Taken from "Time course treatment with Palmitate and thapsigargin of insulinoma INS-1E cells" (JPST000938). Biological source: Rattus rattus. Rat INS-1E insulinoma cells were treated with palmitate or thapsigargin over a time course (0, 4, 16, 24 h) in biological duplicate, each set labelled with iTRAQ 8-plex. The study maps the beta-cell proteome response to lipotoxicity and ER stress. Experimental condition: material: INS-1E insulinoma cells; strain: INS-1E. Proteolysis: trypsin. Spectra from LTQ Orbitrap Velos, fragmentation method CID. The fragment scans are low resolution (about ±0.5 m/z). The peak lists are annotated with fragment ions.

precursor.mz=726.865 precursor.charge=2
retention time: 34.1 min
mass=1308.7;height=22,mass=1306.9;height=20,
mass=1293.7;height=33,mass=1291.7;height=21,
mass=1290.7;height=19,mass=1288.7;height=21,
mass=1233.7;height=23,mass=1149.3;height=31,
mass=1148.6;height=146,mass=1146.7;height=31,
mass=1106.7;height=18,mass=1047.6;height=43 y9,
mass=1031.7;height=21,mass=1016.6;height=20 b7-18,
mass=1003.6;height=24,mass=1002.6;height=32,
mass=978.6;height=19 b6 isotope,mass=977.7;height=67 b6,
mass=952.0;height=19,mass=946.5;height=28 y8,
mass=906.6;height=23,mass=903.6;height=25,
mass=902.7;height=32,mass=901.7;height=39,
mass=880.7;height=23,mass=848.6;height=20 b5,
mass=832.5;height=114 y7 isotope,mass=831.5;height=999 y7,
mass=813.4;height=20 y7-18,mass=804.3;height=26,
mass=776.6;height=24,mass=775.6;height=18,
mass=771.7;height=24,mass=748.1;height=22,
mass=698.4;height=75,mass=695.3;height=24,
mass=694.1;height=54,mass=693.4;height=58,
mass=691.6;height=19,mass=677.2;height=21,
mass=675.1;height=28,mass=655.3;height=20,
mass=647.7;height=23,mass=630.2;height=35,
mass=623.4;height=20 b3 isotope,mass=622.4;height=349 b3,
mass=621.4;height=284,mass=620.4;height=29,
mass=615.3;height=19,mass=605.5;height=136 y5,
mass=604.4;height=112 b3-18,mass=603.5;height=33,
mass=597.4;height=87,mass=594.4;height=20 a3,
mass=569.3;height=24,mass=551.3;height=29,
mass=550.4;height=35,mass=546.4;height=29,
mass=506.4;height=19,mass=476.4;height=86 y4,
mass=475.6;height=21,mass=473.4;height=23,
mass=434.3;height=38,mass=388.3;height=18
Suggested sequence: (itraq8)-TTDPEEGFPR [98%]
Molecular formula: C56[13C]7H97N16[15N]O22
Backbone bonds with an ion: 5 of 9
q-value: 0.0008
Protein match: Nuclear factor of activated T-cells 1 (Nfatc1, A0ABK0LCC3)
Neutral mass: 1451.715 Da
Stretches of unproven order: P4-E5, G7-R10